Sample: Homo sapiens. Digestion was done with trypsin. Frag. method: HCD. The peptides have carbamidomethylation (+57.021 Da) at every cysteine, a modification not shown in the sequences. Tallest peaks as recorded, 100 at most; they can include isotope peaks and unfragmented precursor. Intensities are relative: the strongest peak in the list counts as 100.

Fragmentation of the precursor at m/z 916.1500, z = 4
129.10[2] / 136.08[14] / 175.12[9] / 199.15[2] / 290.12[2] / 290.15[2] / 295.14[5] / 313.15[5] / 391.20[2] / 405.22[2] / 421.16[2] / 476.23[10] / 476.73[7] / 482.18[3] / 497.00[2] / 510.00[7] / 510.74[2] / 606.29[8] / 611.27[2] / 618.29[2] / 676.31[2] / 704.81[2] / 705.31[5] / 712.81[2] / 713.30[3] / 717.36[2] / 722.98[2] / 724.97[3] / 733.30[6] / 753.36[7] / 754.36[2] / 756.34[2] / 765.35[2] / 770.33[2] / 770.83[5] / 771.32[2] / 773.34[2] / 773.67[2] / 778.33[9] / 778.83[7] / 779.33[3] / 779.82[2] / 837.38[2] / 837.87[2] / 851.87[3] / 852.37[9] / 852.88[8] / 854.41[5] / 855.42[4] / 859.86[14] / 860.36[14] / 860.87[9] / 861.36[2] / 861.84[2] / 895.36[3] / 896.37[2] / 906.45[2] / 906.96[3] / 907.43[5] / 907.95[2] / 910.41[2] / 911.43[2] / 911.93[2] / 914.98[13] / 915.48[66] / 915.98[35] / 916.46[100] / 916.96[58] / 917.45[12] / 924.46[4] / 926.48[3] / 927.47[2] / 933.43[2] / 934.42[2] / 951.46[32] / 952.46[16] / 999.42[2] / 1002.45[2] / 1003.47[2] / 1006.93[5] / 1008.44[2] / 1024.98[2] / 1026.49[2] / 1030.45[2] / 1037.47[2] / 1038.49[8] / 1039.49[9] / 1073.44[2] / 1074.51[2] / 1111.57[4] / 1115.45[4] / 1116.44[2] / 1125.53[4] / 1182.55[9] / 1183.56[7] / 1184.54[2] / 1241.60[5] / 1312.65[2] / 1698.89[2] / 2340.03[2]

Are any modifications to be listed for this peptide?
Yes, as follows: acetylation on the N-terminus.

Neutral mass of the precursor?
Computed: 3660.571 Da. Method: (m/z − 1.00728) × 4.

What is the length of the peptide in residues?
The peptide is 33 residues long.

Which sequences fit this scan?
(+42.01)-MNGHISNHPSSFGMYPSQMNGYGSSPTFSQTDR - 99%

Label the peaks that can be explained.
136.08	imm(Y)
175.12	y(1)
290.15	y(2)
295.14	internal PSQ-H2O
313.15	internal PSQ
391.20	y(3)
476.23	y(8) 2+
476.73	y(8) 2+ iso1
482.18	b(4)
510.74	y(9)-H2O 2+
606.29	y(5)
676.31	b(12) 2+
704.81	b(13) 2+
753.36	y(6)
754.36	y(6) iso1
770.33	b(14) 2+
778.33	b(7)-H2O
779.33	b(7)-H2O iso1
837.38	y(7)-NH3
851.87	b(15) 2+
854.41	y(7)
855.42	y(7) iso1
933.43	y(8)-H2O
951.46	y(8)
952.46	y(8) iso1
999.42	b(18)-NH3 2+
1030.45	b(9)
1038.49	y(9)
1039.49	y(9) iso1
1073.44	b(19) 2+
1125.53	y(10)
1182.55	y(11)

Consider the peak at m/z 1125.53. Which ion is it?
m/z 1125.53 is due to y(10), that is, the last 10 residues (SSPTFSQTDR), charge 1+.

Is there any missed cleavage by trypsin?
The peptide contains none.

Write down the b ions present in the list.
b4, b9, b12, b13, b14, b15 and b19.

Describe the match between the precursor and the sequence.
The mass error is +6.9 ppm, as the calculated m/z is 916.1437.